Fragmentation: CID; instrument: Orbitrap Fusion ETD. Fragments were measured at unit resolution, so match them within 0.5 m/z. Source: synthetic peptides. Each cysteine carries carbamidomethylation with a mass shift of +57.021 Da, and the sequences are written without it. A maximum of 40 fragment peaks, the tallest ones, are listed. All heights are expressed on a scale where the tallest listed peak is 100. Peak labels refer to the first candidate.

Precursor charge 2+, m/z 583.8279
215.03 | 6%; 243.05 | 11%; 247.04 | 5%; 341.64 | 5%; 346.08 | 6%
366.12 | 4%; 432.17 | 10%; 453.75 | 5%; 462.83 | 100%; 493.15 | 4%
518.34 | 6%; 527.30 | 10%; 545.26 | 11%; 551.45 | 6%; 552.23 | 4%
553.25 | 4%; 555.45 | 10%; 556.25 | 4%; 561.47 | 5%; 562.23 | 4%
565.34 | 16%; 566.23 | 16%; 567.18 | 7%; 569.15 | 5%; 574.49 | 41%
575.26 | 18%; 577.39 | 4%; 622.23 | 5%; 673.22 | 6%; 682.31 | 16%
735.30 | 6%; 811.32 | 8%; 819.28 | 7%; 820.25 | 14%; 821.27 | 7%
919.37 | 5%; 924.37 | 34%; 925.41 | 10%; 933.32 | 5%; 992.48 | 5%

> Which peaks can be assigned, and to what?
m/z 215.03: a2
m/z 243.05: b2
m/z 341.64: y6(2+)
m/z 432.17: y4
m/z 462.83: y8(2+)
m/z 527.30: y5-H2O or y9(2+)
m/z 545.26: y5
m/z 574.49: precursor-H2O(2+)
m/z 622.23: b5
m/z 682.31: y6
m/z 735.30: b6
m/z 811.32: y7
m/z 924.37: y8
m/z 925.41: y8+i
m/z 992.48: b9

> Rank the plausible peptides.
LELEHLASVR
Posterior probability: 0.99

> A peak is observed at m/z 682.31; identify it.
m/z 682.31 is y6: the last 6 residues (HLASVR), charge 1+.

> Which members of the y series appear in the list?
y4, y5, y6, y7 and y8.

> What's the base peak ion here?
Ion y8(2+) is the peak at m/z 462.83: the last 8 residues (LEHLASVR), charge 2+.

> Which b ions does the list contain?
b2, b5, b6 and b9.